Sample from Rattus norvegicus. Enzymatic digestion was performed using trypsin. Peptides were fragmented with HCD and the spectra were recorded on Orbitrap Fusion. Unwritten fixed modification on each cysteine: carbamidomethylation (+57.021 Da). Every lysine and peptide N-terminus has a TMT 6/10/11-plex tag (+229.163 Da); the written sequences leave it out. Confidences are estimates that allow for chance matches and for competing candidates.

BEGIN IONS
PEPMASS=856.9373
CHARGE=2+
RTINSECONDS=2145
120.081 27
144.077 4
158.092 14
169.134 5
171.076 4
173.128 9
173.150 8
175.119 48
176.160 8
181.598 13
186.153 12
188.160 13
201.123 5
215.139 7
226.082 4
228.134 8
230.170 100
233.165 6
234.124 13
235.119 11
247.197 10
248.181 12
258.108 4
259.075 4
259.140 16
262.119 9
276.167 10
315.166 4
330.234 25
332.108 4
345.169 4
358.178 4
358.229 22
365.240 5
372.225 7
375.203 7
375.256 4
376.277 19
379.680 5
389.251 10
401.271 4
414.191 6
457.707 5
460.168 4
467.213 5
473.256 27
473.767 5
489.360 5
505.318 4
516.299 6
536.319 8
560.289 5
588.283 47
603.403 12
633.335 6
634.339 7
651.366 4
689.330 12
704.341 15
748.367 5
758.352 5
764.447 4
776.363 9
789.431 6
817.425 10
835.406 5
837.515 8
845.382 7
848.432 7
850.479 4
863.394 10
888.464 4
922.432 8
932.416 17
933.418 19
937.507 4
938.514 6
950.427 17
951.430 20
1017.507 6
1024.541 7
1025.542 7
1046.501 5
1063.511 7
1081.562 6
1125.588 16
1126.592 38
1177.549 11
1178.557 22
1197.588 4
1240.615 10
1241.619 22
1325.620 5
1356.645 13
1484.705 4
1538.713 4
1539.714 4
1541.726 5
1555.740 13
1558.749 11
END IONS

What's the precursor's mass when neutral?
1711.860 Da; that is (m/z − 1.00728) times 2.

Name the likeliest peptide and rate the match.
QDDTSSSINFLTR
Est. probability: 99%

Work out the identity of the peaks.
imm(F) 120.081 | y1-NH3 158.092 | int SI-CO 173.128 | y1 175.119 | int SI 201.123 | int LT 215.139 | int IN 228.134 | cleaved tag 230.170 | int NF-CO 234.124 | y2-NH3 259.140 | int NF 262.119 | y2 276.167 | int SIN 315.166 | a1 330.234 | int DDT 332.108 | b1 358.229 | y3-NH3 372.225 | int INF 375.203 | y3 389.251 | b2 473.256 | y4 536.319 | a3 560.289 | b3 588.283 | y5-NH3 633.335 | b4 689.330 | a5 748.367 | b5-H2O 758.352 | b5 776.363 | b6-H2O 845.382 | y7 850.479 | b6 863.394 | a7 922.432 | b7-H2O 932.416 | b7-H2O isotope 933.418 | y8 937.507 | b7 950.427 | b7 isotope 951.430 | y9 1024.541 | y9 isotope 1025.542 | b8 1063.511 | y10 1125.588 | b9 1177.549 | y11 1240.615
Another precursor seems to contribute: SQDSGIAEM[Oxidation]EELPVPHNIK, charge 3, m/z 856.78; its peaks: y1 376.277 | y2 489.360 | y3 603.403 | b5 704.341 | b6 817.425 | y5 837.515 | b7 888.464 | b8 1017.507